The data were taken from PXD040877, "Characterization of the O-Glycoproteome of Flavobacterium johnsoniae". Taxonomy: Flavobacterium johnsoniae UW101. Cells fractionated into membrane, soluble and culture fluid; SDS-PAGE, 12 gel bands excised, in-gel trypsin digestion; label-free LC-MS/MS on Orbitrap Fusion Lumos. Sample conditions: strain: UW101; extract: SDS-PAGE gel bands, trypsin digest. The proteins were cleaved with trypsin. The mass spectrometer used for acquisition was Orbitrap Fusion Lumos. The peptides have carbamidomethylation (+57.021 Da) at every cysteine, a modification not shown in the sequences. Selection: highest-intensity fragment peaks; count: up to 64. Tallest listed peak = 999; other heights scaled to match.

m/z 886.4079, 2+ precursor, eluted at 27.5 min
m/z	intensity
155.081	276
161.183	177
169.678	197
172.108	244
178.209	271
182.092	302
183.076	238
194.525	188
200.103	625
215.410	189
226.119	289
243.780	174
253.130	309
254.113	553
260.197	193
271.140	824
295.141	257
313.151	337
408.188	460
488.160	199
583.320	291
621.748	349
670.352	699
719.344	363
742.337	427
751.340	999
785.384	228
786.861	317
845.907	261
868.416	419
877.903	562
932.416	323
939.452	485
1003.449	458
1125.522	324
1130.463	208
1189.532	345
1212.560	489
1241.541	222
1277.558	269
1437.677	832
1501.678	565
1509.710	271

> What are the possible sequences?
QAAPGASWAM(ox)DSGHEIK [confident]

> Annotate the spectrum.
260.197 (y2); 583.320 (y5); 670.352 (y6); 785.384 (y7); 932.416 (y8); 1003.449 (y9); 1189.532 (y10); 1501.678 (y14); 751.340 (y14++); 786.861 (y15++); 200.103 (b2); 271.140 (b3); 868.416 (y8-CH4SO); 939.452 (y9-CH4SO); 1212.560 (y11-CH4SO); 1437.677 (y14-CH4SO); 719.344 (y14-CH4SO++); 742.337 (y14-H2O++); 182.092 (b2-H2O); 183.076 (b2-NH3); 253.130 (b3-H2O); 254.113 (b3-NH3); 408.188 (b5-NH3); 172.108 (a2); 877.903 (parent-NH3++); 155.081 (internal PG); 226.119 (internal APG); 313.151 (internal PGAS)